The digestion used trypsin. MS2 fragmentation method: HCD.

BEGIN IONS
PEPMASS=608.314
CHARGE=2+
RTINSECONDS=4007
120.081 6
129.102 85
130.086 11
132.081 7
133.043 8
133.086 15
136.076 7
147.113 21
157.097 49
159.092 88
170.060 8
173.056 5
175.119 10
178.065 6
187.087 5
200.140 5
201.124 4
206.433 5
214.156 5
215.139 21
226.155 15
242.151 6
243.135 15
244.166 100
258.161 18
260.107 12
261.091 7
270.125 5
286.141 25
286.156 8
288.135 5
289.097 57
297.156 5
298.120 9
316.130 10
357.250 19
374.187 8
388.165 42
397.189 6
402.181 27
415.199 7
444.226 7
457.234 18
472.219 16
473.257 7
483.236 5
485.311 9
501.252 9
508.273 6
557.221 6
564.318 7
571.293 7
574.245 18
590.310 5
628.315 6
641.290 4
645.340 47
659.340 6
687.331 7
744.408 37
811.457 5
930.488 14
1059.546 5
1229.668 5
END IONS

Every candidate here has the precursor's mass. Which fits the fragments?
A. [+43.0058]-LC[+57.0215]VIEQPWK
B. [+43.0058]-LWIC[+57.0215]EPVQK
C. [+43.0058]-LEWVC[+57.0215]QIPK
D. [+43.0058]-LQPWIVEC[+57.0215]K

Answer: C
Looking at matched b and y ions, we get 3 for A, 3 for B, 11 for C and 3 for D.

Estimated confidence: very strong, 99%
Peak annotations: y1 (147.11), y2 (244.17), y3 (357.25), y4 (485.31), y5 (645.34), y6 (744.41), y7 (930.49), b1 (157.10), b2 (286.14), b3 (472.22), b4 (571.29), y1-17 (130.09), y2-18 (226.16), y5-17 (628.32), y7-17(2+) (457.23), a1 (129.10), a3 (444.23), internal QI-28 (214.16), internal QI (242.15), internal WV-28 (258.16), internal VC[+57.0215] (260.11), internal WV (286.16), internal EW-28 (288.14), internal C[+57.0215]Q (289.10), internal EW-18 (298.12), internal EW (316.13), internal VC[+57.0215]Q (388.17), internal EWV-18 (397.19), internal C[+57.0215]QI (402.18), internal EWV (415.20), internal VC[+57.0215]QI (501.25), internal WVC[+57.0215]Q (574.25), Imm-C(cam) (133.04), Imm-W (159.09)